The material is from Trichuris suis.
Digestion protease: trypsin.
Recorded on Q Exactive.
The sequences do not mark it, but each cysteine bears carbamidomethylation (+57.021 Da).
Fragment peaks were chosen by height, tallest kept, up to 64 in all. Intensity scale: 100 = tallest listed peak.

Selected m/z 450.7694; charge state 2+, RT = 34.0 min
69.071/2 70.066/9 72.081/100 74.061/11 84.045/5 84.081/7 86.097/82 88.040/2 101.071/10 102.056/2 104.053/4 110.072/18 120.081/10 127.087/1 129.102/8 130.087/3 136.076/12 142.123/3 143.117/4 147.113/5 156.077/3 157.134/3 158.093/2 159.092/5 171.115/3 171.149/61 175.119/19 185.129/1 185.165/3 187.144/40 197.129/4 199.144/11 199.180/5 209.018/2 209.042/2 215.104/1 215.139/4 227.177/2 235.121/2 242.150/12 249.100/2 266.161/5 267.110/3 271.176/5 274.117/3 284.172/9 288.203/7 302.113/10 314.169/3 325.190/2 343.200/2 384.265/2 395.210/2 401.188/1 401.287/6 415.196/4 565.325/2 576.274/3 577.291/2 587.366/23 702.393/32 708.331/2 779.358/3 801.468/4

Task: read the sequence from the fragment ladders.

At charge 2+, a precursor m/z of 450.7694 gives a neutral mass of 899.524 Da.

For the y series, read from the C-terminus and start from water plus a proton (19.018):
y1 175.119: +156.101 = R
y2 288.203: +113.084 = L/I
y3 401.287: +113.084 = L/I
y4 587.366: +186.079 = W
y5 702.393: +115.027 = D
y6 801.468: +99.075 = V
End of the y ladder to MH+: 99.06 = V

The b series goes from the N-terminus, and its starting value is a proton (1.007):
b2 199.144: +198.137 = tentatively V + V
b3 314.169: +115.025 = D

The matched peptide is VVDWILR, calculated mass 899.523 Da. These steps cannot tell L from I.

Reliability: very strong, 99%
Labelled peaks: imm V at 72.081 | imm L/I at 86.097 | imm D at 88.040 | y1-NH3 at 158.093 | imm W at 159.092 | a2 at 171.149 | y1 at 175.119 | b2 at 199.144 | int IL-CO at 199.180 | int VD at 215.104 | int IL at 227.177 | y2-NH3 at 271.176 | int DW-CO at 274.117 | y2 at 288.203 | int DW at 302.113 | b3 at 314.169 | y3-NH3 at 384.265 | y3 at 401.287 | int DWI at 415.196 | y4 at 587.366 | y5 at 702.393 | y6 at 801.468